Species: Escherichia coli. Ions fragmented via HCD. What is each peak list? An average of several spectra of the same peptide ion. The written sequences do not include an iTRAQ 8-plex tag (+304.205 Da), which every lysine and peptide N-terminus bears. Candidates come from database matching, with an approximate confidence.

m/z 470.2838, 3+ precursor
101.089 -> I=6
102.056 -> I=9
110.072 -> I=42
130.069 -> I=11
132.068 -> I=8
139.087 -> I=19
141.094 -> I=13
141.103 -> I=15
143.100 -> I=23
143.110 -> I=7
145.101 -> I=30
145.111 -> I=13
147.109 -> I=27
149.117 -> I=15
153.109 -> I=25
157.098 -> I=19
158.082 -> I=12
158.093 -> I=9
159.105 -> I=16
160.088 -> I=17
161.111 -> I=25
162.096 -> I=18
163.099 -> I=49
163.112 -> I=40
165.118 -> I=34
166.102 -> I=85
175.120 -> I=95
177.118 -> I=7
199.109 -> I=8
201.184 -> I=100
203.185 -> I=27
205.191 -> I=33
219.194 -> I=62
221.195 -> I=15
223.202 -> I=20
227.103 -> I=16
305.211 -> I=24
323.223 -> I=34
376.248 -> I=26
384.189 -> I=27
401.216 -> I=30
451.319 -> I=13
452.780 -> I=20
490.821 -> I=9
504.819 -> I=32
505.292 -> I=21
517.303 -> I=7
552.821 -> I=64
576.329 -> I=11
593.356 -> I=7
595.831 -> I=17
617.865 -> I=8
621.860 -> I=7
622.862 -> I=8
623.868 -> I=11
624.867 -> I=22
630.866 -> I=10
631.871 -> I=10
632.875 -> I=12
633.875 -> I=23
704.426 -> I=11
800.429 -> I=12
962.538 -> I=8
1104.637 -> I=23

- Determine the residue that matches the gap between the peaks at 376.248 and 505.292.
  With a residue mass of 129.043, glutamate (E) matches the gap of 129.044.

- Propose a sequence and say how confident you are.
  - AEAKPER (0.99)

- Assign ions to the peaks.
  175.120 (y1); 401.216 (y3); 452.780 (y5^2); 517.303 (y6^2); 376.248 (b1); 505.292 (b2); 576.329 (b3); 504.819 (b4^2); 617.865 (b6^2); 158.093 (y1-17); 384.189 (y3-17); 102.056 (immonium E); 305.211 (intact tag)

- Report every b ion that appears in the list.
  b1, b2, b3, b4 and b6.

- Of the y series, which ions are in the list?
  y1, y3, y5 and y6.

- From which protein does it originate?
  Ribonuclease E (rne, P21513), residues 598 to 604.

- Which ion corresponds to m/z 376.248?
  m/z 376.248 is labelled b1, which refers to the first residue (A), charge 1+.